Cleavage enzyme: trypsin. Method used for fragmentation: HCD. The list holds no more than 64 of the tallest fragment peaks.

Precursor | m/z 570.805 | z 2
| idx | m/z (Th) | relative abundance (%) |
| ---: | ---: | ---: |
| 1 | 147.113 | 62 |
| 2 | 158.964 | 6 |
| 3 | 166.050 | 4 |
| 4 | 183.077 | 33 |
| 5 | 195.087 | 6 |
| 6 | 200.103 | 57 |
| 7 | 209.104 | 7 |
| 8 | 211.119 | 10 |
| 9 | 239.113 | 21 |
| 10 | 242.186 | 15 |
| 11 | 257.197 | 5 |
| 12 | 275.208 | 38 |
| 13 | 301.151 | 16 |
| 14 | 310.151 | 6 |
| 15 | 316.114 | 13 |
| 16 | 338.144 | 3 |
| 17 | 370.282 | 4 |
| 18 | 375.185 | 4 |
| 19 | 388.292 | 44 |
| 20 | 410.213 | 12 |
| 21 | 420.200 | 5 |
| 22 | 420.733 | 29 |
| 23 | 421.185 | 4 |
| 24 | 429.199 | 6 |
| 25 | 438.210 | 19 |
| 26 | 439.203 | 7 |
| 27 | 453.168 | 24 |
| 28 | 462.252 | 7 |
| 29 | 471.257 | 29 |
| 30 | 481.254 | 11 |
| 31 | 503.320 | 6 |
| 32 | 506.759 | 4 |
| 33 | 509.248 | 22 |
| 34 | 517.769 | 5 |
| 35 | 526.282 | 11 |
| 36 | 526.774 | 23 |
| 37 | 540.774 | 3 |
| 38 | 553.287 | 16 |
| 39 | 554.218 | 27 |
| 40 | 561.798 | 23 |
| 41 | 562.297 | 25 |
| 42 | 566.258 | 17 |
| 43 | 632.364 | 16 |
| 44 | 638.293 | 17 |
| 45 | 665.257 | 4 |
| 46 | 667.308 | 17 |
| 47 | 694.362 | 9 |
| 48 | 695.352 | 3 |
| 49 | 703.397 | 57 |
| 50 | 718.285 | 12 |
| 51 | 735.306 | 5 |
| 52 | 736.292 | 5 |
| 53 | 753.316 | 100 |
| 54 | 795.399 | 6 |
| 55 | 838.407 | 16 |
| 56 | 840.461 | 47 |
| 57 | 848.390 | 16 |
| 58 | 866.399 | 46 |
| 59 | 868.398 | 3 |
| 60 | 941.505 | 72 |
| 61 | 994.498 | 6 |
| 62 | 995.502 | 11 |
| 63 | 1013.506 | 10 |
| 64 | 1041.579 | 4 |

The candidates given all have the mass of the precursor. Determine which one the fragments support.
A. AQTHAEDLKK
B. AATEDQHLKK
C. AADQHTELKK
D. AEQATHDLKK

Pick A, AQTHAEDLKK.

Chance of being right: 0.99
Assigned peaks: y1 = 147.113 | y2 = 275.208 | y3 = 388.292 | y4 = 503.320 | y5 = 632.364 | y6 = 703.397 | y7 = 840.461 | y7++ = 420.733 | y8 = 941.505 | y8++ = 471.257 | b2 = 200.103 | b3 = 301.151 | b4 = 438.210 | b5 = 509.248 | b6 = 638.293 | b7 = 753.316 | b8 = 866.399 | b9 = 994.498 | y2-H2O = 257.197 | y3-H2O = 370.282 | y8-H2O++ = 462.252 | y9-H2O++ = 526.282 | y9-NH3++ = 526.774 | b2-NH3 = 183.077 | b4-H2O = 420.200 | b4-NH3 = 421.185 | b7-H2O = 735.306 | b7-NH3 = 736.292 | b8-H2O = 848.390 | a4 = 410.213 | a5 = 481.254 | a8 = 838.407 | prec-H2O++ = 561.798 | prec-NH3++ = 562.297 | int(HA) = 209.104 | int(TH-CO) = 211.119 | int(TH) = 239.113 | int(LK) = 242.186 | int(THA) = 310.151 | int(AED) = 316.114 | int(HAE) = 338.144 | int(AEDL) = 429.199